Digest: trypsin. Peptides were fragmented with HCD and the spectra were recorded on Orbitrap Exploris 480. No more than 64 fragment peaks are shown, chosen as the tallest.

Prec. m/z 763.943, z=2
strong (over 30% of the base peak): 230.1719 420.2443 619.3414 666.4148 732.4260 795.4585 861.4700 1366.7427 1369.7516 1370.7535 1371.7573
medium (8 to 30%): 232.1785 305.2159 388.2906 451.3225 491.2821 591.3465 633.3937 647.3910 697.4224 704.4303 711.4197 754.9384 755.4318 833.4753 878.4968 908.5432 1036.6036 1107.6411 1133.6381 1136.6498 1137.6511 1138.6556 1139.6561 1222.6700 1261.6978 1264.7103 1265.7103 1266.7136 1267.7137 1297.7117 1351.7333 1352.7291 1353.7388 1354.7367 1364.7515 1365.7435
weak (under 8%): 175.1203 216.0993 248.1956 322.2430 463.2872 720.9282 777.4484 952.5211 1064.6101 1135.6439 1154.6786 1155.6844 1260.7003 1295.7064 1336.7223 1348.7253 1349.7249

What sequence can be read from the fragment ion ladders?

The precursor is at m/z 763.943, its charge is 2+, and its neutral mass is 1525.871 Da.

Take water plus a proton (19.018) as the start and read the y series from the C-terminus:
y? 666.4148: +647.3970 = a gap, left open
y? 795.4585: +129.0437 = E
y? 908.5432: +113.0847 = L/I
y? 1036.6036: +128.0604 = Q
y? 1107.6411: +71.0375 = A
How far from the last y ion to MH+? 419.24 = D with the terminal +304.21

From the N-terminus, the b series, with one proton (1.007) as its origin:
b1 420.2443: +419.2370 = D with the terminal +304.21
b2 491.2821: +71.0378 = A
b3 619.3414: +128.0593 = Q
b4 732.4260: +113.0846 = L/I
b5 861.4700: +129.0440 = E
Delta (MH+ - H2O - last b): 647.40 = a gap, left open

Result: (tmtpro)-DAQLE[647.3970 Da], incomplete where a mass is shown. L stands for leucine or isoleucine, which have the same mass.

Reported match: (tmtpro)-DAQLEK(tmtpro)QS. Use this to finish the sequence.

647.3970 Da is K(tmtpro)QS, whose residues add up to 647.393.
The whole peptide comes to 1525.860 Da, against 1525.871 measured.

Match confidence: 99%
Assigned peaks:
  216.0993 y2-H2O
  305.2159 intact tag
  420.2443 b1
  463.2872 a2
  491.2821 b2
  591.3465 a3
  619.3414 b3
  647.3910 b6(2+)
  666.4148 y3
  704.4303 a4
  711.4197 b7(2+)
  732.4260 b4
  754.9384 parent-H2O(2+)
  755.4318 parent-NH3(2+)
  777.4484 y4-H2O
  795.4585 y4
  833.4753 a5
  861.4700 b5
  908.5432 y5
  1036.6036 y6
  1107.6411 y7